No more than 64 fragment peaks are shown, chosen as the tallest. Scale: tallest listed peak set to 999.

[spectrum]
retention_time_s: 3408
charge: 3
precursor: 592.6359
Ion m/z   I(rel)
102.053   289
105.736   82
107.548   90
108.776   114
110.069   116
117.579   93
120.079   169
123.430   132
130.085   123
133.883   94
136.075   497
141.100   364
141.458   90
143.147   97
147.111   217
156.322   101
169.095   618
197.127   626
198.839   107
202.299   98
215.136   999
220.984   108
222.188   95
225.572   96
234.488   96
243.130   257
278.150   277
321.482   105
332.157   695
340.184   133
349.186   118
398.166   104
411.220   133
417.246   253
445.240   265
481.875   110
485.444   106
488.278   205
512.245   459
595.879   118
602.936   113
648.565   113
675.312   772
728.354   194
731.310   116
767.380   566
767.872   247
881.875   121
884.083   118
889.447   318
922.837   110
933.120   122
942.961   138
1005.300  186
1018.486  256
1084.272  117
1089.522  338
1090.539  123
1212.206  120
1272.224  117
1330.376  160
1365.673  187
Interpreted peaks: 215.136 = a2 | 675.312 = y5 | 332.157 = y3-NH3 | 169.095 = internal-PA | 767.380 = y13++ | 136.075 = Imm-Y | 512.245 = y4 | 141.100 = internal-PA-CO | 1089.522 = y9 | 889.447 = y7 | 102.053 = a1 | 278.150 = y2 | 445.240 = internal-IPAY | 243.130 = b2 | 1018.486 = y8 | 147.111 = y1 | 1365.673 = y11 | 411.220 = b4 | 340.184 = b3 | 130.085 = y1-NH3 | 349.186 = y3 | 398.166 = internal-YYA
Top candidate: [Acetyl]-SIPAYLAETLYYAMK - 99%
Mods: acetylation on the N-terminus
Formula: C84H126N16O24S
Precursor mass error: +0.4 ppm
Intensity explained: 59%
Bond coverage: 11 of 14
From protein: Annexin A5 (ANXA5, P08758)
Species: Homo sapiens
Measured neutral mass: 1774.886 Da

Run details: The material is from Homo sapiens. Peptides were generated by digestion with trypsin. Fragmentation was done with HCD.